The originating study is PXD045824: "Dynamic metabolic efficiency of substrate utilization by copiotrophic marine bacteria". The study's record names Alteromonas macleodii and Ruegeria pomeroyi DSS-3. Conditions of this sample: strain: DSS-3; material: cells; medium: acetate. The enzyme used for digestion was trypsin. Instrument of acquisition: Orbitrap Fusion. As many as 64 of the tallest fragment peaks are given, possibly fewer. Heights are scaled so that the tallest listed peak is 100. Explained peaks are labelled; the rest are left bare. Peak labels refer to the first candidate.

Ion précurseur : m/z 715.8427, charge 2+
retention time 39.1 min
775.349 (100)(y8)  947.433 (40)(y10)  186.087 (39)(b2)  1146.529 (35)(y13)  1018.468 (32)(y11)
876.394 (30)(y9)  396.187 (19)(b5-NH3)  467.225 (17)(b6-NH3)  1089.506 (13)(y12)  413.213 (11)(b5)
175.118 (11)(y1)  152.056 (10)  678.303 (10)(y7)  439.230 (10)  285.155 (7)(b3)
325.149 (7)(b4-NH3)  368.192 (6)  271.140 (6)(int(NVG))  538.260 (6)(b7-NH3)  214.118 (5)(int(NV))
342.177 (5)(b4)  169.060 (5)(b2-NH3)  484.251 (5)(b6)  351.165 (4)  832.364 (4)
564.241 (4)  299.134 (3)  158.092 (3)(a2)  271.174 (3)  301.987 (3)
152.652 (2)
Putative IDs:
1. ANVGAAATPGGTGAC[+57.0215]R	very high, 98%
PTMs: carbamidomethylation on C15
Formula: C56H95N21O21S
Precursor error: -1.7 ppm
Intensity explained: 89%
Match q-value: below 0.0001
From protein: Aromatic amino acid aminotransferase (tyrB, Q5LM44)
Protein positions: 90-105
Taxon: Ruegeria pomeroyi
Neutral mass: 1429.671 Da
Order taken from the database: A1-N2, G10-C15